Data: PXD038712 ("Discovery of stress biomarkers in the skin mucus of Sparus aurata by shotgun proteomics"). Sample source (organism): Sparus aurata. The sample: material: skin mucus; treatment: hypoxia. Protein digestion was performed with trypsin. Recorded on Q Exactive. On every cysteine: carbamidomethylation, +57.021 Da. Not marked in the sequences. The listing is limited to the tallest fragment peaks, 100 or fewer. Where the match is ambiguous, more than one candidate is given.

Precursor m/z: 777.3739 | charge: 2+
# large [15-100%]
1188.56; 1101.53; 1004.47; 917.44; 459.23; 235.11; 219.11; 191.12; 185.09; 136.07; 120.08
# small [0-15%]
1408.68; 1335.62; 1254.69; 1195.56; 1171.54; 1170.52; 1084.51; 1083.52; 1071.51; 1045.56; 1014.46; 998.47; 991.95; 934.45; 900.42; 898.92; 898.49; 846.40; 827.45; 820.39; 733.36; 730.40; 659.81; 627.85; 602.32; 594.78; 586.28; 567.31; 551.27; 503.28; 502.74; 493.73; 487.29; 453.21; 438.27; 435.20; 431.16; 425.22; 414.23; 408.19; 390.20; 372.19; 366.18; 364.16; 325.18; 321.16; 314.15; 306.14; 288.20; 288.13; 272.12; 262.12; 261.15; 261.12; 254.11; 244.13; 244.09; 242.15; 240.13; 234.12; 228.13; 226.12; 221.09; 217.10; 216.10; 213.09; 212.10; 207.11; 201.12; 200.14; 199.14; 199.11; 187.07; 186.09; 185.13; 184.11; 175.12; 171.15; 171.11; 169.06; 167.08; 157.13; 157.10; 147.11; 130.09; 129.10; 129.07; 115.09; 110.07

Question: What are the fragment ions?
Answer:
- imm F, 120.08
- int(SP-CO), 157.10
- int(AL-CO), 157.13
- int(SP-H2O), 167.08
- y1, 175.12
- int(SP), 185.09
- int(AL), 185.13
- a2, 191.12
- int(FS-CO), 207.11
- int(DQ-CO), 216.10
- int(FS-H2O), 217.10
- b2, 219.11
- int(FS), 235.11
- int(DQ), 244.09
- int(SPS-H2O), 254.11
- int(SPS), 272.12
- int(AFS-H2O), 288.13
- y2, 288.20
- int(AFS), 306.14
- b3, 366.18
- a4, 425.22
- int(PSMD), 431.16
- b4-H2O, 435.20
- b4, 453.21
- y8++, 459.23
- y4, 487.29
- y9-H2O++, 493.73
- y9++, 502.74
- y10++, 551.27
- y11++, 594.78
- y5, 602.32
- y6, 733.36
- y7, 820.39
- y8-NH3, 900.42
- y8, 917.44
- y9, 1004.47
- y10-H2O, 1083.52
- y10-NH3, 1084.51
- y10, 1101.53
- y11-NH3, 1171.54
- y11, 1188.56
- y12, 1335.62

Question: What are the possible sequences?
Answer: FAFSPSPSMDQALR
P(correct): 99%

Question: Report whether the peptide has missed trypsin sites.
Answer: Zero missed sites.

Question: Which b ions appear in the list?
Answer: b2, b3 and b4.

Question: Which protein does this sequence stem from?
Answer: Ubiquitin conjugating enzyme E2 N (ube2nb, A0A671UJB4), residues 147 to 160.